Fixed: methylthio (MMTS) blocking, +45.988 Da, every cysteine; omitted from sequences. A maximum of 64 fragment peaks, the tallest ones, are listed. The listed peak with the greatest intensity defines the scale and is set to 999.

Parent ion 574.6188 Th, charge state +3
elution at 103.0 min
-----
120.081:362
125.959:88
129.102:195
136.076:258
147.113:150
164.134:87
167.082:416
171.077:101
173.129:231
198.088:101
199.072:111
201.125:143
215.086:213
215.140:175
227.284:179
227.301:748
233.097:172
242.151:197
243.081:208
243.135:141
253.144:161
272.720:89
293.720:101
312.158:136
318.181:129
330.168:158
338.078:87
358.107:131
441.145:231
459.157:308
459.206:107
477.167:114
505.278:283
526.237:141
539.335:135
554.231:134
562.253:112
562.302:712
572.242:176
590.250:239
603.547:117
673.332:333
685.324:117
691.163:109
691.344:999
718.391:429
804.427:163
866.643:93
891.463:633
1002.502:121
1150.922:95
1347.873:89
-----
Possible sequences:
#1 EMDTLLQSIEGPGGFK	secure, 99%
Modified residues: none; Elemental formula: C75H120N18O26S; Calculated monoisotopic mass: 1720.8342 Da; Precursor mass error: +0.2 ppm; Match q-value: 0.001; Residues the ladder does not order: E1-T4, L6-Q7, P12-F15
Peak identities:
-----
120.081:362 <immonium F>
125.959:88 <none>
129.102:195 <y1-H2O>
136.076:258 <none>
147.113:150 <y1>
164.134:87 <none>
167.082:416 <none>
171.077:101 <none>
173.129:231 <int. SI-CO>
198.088:101 <none>
199.072:111 <none>
201.125:143 <int. SI>
215.086:213 <none>
215.140:175 <int. TL>
227.284:179 <none>
227.301:748 <none>
233.097:172 <a2>
242.151:197 <int. LQ>
243.081:208 <b2-H2O>
243.135:141 <int. IE>
253.144:161 <y5++>
272.720:89 <none>
293.720:101 <none>
312.158:136 <int. DTL-H2O>
318.181:129 <none>
330.168:158 <int. DTL>
338.078:87 <none>
358.107:131 <b3-H2O>
441.145:231 <none>
459.157:308 <b4-H2O>
459.206:107 <none>
477.167:114 <b4>
505.278:283 <y5>
526.237:141 <none>
539.335:135 <none>
554.231:134 <none>
562.253:112 <a5>
562.302:712 <y6>
572.242:176 <b5-H2O>
590.250:239 <b5>
603.547:117 <none>
673.332:333 <y7-H2O>
685.324:117 <b6-H2O>
691.163:109 <none>
691.344:999 <y7>
718.391:429 <none>
804.427:163 <y8>
866.643:93 <none>
891.463:633 <y9>
1002.502:121 <y10-NH3>
1150.922:95 <none>
1347.873:89 <none>
-----

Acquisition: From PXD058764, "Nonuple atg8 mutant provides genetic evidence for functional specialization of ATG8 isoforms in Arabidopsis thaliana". Organism of origin: Arabidopsis thaliana. Digest: trypsin. Instrument: Orbitrap Exploris 480; fragmentation: HCD.